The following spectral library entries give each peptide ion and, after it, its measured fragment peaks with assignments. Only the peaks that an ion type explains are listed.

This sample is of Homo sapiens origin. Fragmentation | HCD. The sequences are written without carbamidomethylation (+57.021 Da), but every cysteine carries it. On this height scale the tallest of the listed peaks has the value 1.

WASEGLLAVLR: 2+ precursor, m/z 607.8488
143.118 0.06 (GL-CO internal)
157.134 0.12 (LA-CO internal)
159.078 0.02 (AS internal)
159.092 0.35 (imm(W))
171.113 0.05 (GL internal)
175.119 0.17 (y_1)
185.128 0.04 (LA internal)
217.081 0.02 (SE internal)
230.129 0.28 (a_2)
258.124 0.18 (b_2)
271.176 0.04 (y_2-NH3)
274.104 0.01 (SEG internal)
288.203 0.18 (y_2)
300.155 0.02 (EGL internal)
327.142 0.02 (b_3-H2O)
345.155 0.06 (b_3)
355.236 0.01 (GLLA internal)
387.272 0.06 (y_3)
458.309 0.19 (y_4)
505.799 0.05 (y_10-H2O^2+)
571.391 0.25 (y_5)
598.844 0.01 (precursor-H2O^2+)
684.474 0.10 (y_6)
741.499 0.49 (y_7)
852.525 0.03 (y_8-H2O)
870.542 0.22 (y_8)
939.564 0.04 (y_9-H2O)
957.573 1.00 (y_9)
1028.608 0.40 (y_10)
Probability correct: 0.99

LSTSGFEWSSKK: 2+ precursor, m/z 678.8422
102.056 0.14 (imm(E))
120.081 0.43 (imm(F))
129.102 1.00 (y_1-H2O)
130.087 0.34 (y_1-NH3)
147.113 0.69 (y_1)
173.128 0.65 (a_2)
201.124 0.64 (b_2)
284.161 0.28 (b_3-H2O)
371.190 0.09 (b_4-H2O)
449.272 0.23 (y_4)
528.262 0.38 (y_9^2+)
569.780 0.35 (y_10-H2O^2+)
578.788 0.79 (y_10^2+)
622.302 0.75 (y_11^2+)
635.351 0.32 (y_5)
669.837 0.11 (precursor-H2O^2+)
747.369 0.09 (y_6-NH3)
764.400 0.43 (y_6)
911.467 0.36 (y_7)
968.484 0.88 (y_8)
1055.516 0.81 (y_9)
1156.568 0.78 (y_10)
1243.596 0.41 (y_11)
Probability correct: 0.99

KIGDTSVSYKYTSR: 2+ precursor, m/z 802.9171
175.119 0.19 (y_1)
242.186 0.10 (b_2)
262.152 0.19 (y_2)
682.325 0.61 (y_12^2+)
738.871 0.58 (y_13^2+)
793.913 0.13 (precursor-H2O^2+)
817.418 0.13 (y_6)
904.449 0.76 (y_7)
1003.529 0.15 (y_8)
1090.556 0.20 (y_9)
1191.598 0.44 (y_10)
1363.644 1.00 (y_12)
Probability correct: 0.99